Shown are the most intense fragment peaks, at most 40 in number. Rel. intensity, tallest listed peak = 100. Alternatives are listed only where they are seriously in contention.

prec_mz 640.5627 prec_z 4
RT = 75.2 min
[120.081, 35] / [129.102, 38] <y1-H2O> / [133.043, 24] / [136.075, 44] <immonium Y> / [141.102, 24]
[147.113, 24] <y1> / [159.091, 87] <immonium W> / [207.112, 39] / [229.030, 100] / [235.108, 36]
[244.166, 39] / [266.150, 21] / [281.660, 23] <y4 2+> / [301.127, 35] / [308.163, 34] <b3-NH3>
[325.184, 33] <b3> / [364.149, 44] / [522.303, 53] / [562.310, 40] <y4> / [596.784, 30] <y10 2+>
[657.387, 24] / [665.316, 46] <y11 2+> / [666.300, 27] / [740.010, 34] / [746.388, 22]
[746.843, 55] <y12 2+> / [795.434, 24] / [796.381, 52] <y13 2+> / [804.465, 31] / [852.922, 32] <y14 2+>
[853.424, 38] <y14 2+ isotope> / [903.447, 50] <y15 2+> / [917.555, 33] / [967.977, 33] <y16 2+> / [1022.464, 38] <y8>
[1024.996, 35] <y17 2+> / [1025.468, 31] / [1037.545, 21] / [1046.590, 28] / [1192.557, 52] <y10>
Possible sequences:
* NPIWNETLVYHGITDEDMQRK: 99%
Modified residues: none | Intensity explained: 52% | Backbone bonds with an ion: 12 of 20 | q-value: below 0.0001 | Protein match: Rabphilin-3A (RPH3A, Q9Y2J0) | Protein positions: 456-476

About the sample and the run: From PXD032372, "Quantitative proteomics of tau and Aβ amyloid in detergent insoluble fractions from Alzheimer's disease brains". Material from Homo sapiens was analysed. Digestion protease: trypsin. The fragmentation method was HCD, and the measurements were made on Orbitrap Eclipse.